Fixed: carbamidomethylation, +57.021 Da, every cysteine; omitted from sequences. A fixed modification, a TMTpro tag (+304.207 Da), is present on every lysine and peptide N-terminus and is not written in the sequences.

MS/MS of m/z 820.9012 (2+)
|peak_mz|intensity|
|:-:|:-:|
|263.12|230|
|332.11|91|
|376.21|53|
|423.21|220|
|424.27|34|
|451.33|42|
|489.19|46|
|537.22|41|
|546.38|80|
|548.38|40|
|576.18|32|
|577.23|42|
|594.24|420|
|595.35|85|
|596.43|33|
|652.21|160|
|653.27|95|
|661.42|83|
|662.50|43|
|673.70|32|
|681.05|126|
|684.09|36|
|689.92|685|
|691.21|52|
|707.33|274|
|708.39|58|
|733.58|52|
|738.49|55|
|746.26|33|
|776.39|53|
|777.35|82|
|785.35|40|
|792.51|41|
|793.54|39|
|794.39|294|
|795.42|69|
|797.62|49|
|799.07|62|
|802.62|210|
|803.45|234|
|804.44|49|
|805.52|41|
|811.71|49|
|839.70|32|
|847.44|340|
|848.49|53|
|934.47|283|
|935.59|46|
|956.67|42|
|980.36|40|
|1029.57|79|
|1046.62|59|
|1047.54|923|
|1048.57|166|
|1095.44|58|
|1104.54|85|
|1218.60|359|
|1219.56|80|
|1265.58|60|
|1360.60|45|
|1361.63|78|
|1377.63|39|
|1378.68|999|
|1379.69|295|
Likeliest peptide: AGIDGESIGNCPF (99%)
Formula: C64[13C]7H110N16[15N]2O24S
Precursor error: +2.5 ppm
Neutral mass: 1639.788 Da
Termini: one end was not made by the enzyme
Ions assigned:
263.12: y2
376.21: b1
423.21: y3
424.27: y3 iso1
537.22: y4
546.38: b3
576.18: y5-H2O
577.23: y5-NH3
594.24: y5
595.35: y5 iso1
661.42: b4
662.50: b4 iso1
707.33: y6
708.39: y6 iso1
776.39: y7-H2O
777.35: y7-NH3
794.39: y7
795.42: y7 iso1
847.44: b6
848.49: b6 iso1
934.47: b7
935.59: b7 iso1
980.36: y9
1029.57: b8-H2O
1047.54: b8
1048.57: b8 iso1
1095.44: y10
1104.54: b9
1218.60: b10
1219.56: b10 iso1
1265.58: y12
1360.60: b11-H2O
1361.63: b11-NH3
1378.68: b11
1379.69: b11 iso1

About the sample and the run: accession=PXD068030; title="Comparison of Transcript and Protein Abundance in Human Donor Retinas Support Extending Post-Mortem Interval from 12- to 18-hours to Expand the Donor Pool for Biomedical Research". Sample species: Homo sapiens. Experimental condition: material: retina (macular punch inferior to fovea); mixed in multiplex: post-mortem interval 12 h and 18 h, 7 donors; fraction: high pH fraction 20% acetonitrile. Protease for the digest: trypsin. Note that the data were acquired on Orbitrap Eclipse with CID fragmentation. Low-resolution MS/MS; allow 0.5 m/z on fragment masses.